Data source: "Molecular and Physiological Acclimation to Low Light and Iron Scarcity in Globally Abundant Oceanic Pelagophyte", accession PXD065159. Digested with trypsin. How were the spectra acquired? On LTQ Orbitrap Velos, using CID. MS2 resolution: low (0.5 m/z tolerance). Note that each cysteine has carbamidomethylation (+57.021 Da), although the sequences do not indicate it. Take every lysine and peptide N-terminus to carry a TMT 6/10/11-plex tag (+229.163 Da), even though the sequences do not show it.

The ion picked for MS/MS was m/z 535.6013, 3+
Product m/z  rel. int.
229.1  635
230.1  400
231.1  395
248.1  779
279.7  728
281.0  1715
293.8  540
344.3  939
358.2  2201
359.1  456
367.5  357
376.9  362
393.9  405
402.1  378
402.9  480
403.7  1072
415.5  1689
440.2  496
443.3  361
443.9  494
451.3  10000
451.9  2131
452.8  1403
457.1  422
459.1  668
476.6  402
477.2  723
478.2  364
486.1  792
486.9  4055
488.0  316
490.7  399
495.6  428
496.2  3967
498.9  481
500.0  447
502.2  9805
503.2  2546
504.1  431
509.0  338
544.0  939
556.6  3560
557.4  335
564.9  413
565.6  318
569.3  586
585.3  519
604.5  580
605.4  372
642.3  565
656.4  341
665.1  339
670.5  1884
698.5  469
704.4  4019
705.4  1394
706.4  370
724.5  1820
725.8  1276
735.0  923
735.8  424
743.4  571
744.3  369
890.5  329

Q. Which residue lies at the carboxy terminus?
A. Residue: threonine (T).

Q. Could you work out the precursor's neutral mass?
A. The expression (m/z − 1.00728) × 3 evaluates to 1603.782 Da.

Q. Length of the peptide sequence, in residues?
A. 12 amino acid residues.

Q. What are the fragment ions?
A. 477.2 is y4 | 704.4 is y6 | 890.5 is y8 | 358.2 is b4++ | 451.3 is b6++ | 486.9 is b7++ | 743.4 is b11++ | 496.2 is b11+++ | 705.4 is y6 13C

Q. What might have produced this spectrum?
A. AREEADARPMET (very strong)

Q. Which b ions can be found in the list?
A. b4, b6, b7 and b11.